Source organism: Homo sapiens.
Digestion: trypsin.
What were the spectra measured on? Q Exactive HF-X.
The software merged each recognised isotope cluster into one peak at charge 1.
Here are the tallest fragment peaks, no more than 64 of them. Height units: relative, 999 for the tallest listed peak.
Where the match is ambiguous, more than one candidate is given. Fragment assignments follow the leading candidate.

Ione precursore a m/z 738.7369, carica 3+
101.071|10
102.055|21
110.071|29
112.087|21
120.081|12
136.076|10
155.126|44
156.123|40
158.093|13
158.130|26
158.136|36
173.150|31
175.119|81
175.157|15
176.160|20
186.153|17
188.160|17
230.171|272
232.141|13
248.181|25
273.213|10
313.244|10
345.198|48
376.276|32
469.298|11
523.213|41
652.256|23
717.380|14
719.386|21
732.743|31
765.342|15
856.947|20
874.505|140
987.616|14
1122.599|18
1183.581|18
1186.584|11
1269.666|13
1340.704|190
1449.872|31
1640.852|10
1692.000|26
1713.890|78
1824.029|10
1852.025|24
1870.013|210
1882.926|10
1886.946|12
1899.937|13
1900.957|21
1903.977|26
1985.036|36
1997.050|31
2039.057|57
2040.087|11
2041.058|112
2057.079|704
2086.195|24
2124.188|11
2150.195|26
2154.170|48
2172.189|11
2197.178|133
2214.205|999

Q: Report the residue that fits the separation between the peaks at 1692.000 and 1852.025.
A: Taking the difference yields 160.025, in agreement with cysteine (C) with carbamidomethylation, residue mass 160.031.

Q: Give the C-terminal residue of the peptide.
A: Arginine, symbol R.

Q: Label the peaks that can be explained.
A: y1+ +R 175.119 | y2+ +G 232.141 | y4+ +C[Carbamidomethyl]M 523.213 | y5+ +E 652.256 | y6+ +I 765.342 | y7+ +K[TMT6plex] 1122.599 | y8+ +F 1269.666 | y9+ +A 1340.704 | y12+ +GK[TMT6plex]D 1870.013 | b1+ +[TMT6plex]-D 345.198 | b4+ +GK[TMT6plex]D 874.505 | b7+ +AFK[TMT6plex] 1449.872 | b9+ +IE 1692.000 | b10+ +C[Carbamidomethyl] 1852.025 | b12+ +MG 2040.087 | y1-NH3+ 158.093 | a10+ 1824.029 | precursor-H2O+++ 732.743 | precursor+ 2214.205 | imm. E 102.055 | imm. R-NH3 112.087 | imm. F 120.081 | intact tag 230.171

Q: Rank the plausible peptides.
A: [TMT6plex]-DGK[TMT6plex]DAFK[TMT6plex]IEC[Carbamidomethyl]MGR [firm]

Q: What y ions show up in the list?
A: y1, y2, y4, y5, y6, y7, y8, y9 and y12.

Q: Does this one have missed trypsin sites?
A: 2, located after K3 and K7.

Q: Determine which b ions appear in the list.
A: b1, b4, b7, b9, b10 and b12.